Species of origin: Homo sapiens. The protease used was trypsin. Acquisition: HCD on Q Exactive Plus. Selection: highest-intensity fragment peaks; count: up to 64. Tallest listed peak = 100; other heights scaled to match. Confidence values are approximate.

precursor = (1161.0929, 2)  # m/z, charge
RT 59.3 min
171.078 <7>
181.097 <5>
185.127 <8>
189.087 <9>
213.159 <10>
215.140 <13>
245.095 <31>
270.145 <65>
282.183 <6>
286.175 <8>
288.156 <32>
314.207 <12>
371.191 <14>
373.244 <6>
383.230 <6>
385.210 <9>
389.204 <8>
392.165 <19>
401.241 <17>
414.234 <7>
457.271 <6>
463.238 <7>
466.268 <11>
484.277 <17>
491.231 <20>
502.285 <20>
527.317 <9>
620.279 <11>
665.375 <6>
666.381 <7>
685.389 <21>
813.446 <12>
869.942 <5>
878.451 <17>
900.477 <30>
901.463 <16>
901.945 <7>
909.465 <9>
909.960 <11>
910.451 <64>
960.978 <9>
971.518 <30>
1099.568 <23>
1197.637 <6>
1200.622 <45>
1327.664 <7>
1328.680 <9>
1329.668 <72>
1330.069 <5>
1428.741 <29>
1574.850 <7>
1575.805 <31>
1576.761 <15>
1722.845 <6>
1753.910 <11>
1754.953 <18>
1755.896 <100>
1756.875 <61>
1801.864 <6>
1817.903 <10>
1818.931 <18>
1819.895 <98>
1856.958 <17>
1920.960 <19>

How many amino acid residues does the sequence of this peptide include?
21 residues in total.

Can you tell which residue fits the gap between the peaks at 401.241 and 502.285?
They sit 101.044 apart, and that matches threonine (T) (residue mass 101.048).

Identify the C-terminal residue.
Residue: arginine (R).

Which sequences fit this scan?
1. STVLTPM(ox)FVETQASQGTLQTR(+10): 0.99

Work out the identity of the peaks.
[(185.13, "y1"), (286.18, "y2"), (414.23, "y3"), (527.32, "y4"), (685.39, "y6"), (813.45, "y7"), (900.48, "y8"), (971.52, "y9"), (1099.57, "y10"), (1200.62, "y11"), (1329.67, "y12"), (1428.74, "y13"), (1575.81, "y14"), (1722.85, "y15"), (1819.90, "y16"), (910.45, "y16++"), (1920.96, "y17"), (960.98, "y17++"), (189.09, "b2"), (288.16, "b3"), (401.24, "b4"), (502.29, "b5"), (1755.90, "y16-CH4SO"), (1801.86, "y16-H2O"), (878.45, "y16-CH4SO++"), (901.95, "y16-NH3++"), (171.08, "b2-H2O"), (270.15, "b3-H2O"), (383.23, "b4-H2O"), (484.28, "b5-H2O"), (373.24, "a4"), (213.16, "int VL"), (215.14, "int LT"), (245.10, "int PM(ox)"), (314.21, "int TVL"), (392.17, "int PM(ox)F"), (491.23, "int PM(ox)FV"), (620.28, "int PM(ox)FVE")]

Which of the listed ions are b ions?
b2, b3, b4 and b5.

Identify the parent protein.
DNA-dependent protein kinase catalytic subunit (PRKDC, P78527), residues 2599 to 2619.